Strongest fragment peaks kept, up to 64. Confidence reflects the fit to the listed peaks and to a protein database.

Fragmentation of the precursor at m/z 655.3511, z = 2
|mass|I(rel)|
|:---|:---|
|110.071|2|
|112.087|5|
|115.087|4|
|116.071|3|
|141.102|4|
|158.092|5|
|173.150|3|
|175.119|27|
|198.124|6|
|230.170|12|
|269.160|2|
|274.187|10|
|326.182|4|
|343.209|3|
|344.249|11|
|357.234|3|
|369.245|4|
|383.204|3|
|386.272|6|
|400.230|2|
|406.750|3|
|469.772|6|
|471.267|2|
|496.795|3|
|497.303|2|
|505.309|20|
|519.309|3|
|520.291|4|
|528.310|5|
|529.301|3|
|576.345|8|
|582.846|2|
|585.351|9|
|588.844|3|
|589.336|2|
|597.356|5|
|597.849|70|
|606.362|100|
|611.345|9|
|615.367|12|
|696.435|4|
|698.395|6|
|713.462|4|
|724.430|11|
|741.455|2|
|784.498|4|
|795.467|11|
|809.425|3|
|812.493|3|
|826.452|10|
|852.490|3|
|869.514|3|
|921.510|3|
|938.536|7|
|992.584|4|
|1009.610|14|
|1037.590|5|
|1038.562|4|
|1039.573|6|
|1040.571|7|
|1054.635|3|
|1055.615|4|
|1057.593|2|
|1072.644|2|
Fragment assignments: {"175.119": "y1 +R", "274.187": "y2 +V", "386.272": "b1 +[+229.1629]-R", "741.455": "b5", "812.493": "b6 +A", "406.750": "b6++", "869.514": "b7 +G", "158.092": "y1-NH3", "343.209": "y3-H3PO4", "400.230": "y4-H3PO4", "471.267": "y5-H3PO4", "698.395": "y8-H3PO4", "826.452": "y9-H3PO4", "497.303": "b2-NH3", "611.345": "b4-NH3", "724.430": "b5-NH3", "795.467": "b6-NH3", "852.490": "b7-NH3", "938.536": "b8-H3PO4", "469.772": "b8-H3PO4++", "519.309": "b9-H3PO4++", "713.462": "a5", "784.498": "a6", "606.362": "precursor-H3PO4++", "112.087": "imm R-NH3", "230.170": "cleaved tag"}
What it could be:
- [+229.1629]-RQGGLAGS[+79.9663]VR, very strong
Modified residues: a TMT 6/10/11-plex tag on the N-terminus and phosphorylation on S8; Elemental formula: C48[13C]4H94N18[15N]O18P; Mass error: +0.8 ppm; Share of listed intensity explained: 50%; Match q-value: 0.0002; Source protein: Caveolae-associated protein 3 (CAVIN3, Q969G5); Taxon: Homo sapiens

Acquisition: Species of origin: Homo sapiens. Conditions of this sample: strain: HuCCT1; material: biliary tract cancer cells; extract: IMAC phosphopeptide enrichment. Proteolysis: trypsin. Note that the instrument was Q Exactive.